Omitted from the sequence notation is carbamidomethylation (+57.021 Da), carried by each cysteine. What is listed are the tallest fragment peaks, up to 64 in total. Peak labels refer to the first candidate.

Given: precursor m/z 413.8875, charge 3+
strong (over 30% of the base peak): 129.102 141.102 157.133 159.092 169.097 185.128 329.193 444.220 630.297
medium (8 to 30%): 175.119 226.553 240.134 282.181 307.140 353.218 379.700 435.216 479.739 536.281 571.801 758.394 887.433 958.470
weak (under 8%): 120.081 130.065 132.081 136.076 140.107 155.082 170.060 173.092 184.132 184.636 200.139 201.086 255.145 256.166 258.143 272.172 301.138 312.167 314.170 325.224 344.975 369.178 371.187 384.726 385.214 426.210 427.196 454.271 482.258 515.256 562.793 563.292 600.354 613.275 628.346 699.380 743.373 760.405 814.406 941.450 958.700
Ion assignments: 175.119 [y1 +R], 272.172 [y2 +P], 329.193 [y3 +G], 444.220 [y4 +D], 630.297 [y5 +W], 758.394 [y6 +K], 379.700 [y6^2], 887.433 [y7 +E], 958.470 [y8 +A], 479.739 [y8^2], 536.281 [y9^2 +L], 571.801 [y10^2 +A], 169.097 [b2 +PA], 282.181 [b3 +L], 353.218 [b4 +A], 482.258 [b5 +E], 255.145 [y2-NH3], 312.167 [y3-NH3], 426.210 [y4-H2O], 427.196 [y4-NH3], 613.275 [y5-NH3], 307.140 [y5-NH3^2], 371.187 [y6-NH3^2], 435.216 [y7-H2O^2], 941.450 [y8-NH3], 562.793 [y10-H2O^2], 563.292 [y10-NH3^2], 141.102 [a2], 325.224 [a4], 155.082 [int(GP)], 157.133 [int(AL-CO)], 173.092 [int(AE-CO)], 185.128 [int(AL)], 201.086 [int(AE)], 240.134 [int(EK-H2O)], 256.166 [int(ALA)], 258.143 [int(EK)], 314.170 [int(LAE)], 159.092 [W immonium]
Candidate: PALAEKWDGPR 50% / PAIAEKWDGPR 50%
Neutral mass: 1238.641 Da

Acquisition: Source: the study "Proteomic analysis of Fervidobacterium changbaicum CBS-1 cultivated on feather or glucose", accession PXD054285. Source species: Fervidobacterium changbaicum. Proteolysis: trypsin. The spectra were recorded on Orbitrap Exploris 480.